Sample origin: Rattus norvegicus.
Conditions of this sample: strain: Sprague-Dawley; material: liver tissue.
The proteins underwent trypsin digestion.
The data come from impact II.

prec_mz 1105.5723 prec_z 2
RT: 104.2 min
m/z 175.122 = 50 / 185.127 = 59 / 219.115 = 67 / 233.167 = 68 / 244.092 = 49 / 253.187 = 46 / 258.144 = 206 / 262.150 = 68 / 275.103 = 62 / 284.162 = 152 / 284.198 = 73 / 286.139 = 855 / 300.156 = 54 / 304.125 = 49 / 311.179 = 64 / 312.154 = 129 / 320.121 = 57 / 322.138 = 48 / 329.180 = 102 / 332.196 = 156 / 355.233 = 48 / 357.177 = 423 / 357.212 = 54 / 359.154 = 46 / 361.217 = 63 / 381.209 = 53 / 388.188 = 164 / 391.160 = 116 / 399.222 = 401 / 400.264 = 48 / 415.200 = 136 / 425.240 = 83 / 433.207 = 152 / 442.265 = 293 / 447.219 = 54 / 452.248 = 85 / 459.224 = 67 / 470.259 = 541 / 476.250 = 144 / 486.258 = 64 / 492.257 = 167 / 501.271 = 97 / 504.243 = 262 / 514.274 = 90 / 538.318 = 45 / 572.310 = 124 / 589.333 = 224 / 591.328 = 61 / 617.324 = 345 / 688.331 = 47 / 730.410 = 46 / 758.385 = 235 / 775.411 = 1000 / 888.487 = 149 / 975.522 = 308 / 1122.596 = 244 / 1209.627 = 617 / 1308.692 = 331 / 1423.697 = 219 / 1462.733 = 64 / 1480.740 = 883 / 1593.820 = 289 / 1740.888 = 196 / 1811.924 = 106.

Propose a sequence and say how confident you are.
DGILAFIGDVSFSIPSVMVSR, 99%

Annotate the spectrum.
175.12  y1 +R
262.15  y2 +S
361.22  y3 +V
492.26  y4 +M
591.33  y5 +V
775.41  y7 +PS
888.49  y8 +I
975.52  y9 +S
1122.60  y10 +F
1209.63  y11 +S
1308.69  y12 +V
1480.74  y14 +GD
1593.82  y15 +I
1740.89  y16 +F
1811.92  y17 +A
286.14  b3 +DGI
399.22  b4 +L
470.26  b5 +A
617.32  b6 +F
730.41  b7 +I
758.39  y7-17
1462.73  y14-18
381.21  b4-18
452.25  b5-18
258.14  a3
442.27  a5
589.33  a6
185.13  int(LA)
284.20  int(GIL)
304.13  int(SFS-18)
322.14  int(SFS)
332.20  int(LAF)
355.23  int(GILA)
359.15  int(GDVS)
415.20  int(PSVM)
433.21  int(FIGD)

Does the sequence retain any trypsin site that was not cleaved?
No missed cleavages.